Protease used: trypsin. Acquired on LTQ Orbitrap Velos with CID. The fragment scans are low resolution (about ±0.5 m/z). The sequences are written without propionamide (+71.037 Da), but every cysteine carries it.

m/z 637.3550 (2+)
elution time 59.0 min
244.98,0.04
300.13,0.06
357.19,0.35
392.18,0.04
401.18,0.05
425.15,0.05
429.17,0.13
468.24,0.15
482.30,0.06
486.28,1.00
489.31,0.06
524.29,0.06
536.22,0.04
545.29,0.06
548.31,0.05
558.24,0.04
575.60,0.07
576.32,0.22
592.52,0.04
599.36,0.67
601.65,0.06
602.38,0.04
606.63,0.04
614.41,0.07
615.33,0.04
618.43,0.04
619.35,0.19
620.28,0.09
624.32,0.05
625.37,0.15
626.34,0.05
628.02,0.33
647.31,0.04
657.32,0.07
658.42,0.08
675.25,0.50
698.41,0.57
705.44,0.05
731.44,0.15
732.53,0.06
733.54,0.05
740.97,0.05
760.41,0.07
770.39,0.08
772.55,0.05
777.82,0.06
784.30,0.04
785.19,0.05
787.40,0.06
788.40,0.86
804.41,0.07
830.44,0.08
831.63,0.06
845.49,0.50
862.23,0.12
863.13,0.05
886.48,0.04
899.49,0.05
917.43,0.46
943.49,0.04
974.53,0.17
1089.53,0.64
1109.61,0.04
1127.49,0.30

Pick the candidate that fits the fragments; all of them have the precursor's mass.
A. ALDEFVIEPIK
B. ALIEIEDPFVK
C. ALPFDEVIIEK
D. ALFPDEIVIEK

Result: A, ALDEFVIEPIK.

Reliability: 99%
Peak labels: y3 357.19 | y4 486.28 | y5 599.36 | y6 698.41 | y7 845.49 | y8 974.53 | y9 1089.53 | y9++ 545.29 | b3 300.13 | b4 429.17 | b5 576.32 | b6 675.25 | b7 788.40 | b8 917.43 | b10 1127.49 | y4-H2O 468.24 | b5-H2O 558.24 | b6-H2O 657.32 | b7-H2O 770.39 | b8-H2O 899.49 | b10-H2O 1109.61 | a4 401.18 | a6 647.31 | a7 760.41 | precursor-H2O++ 628.02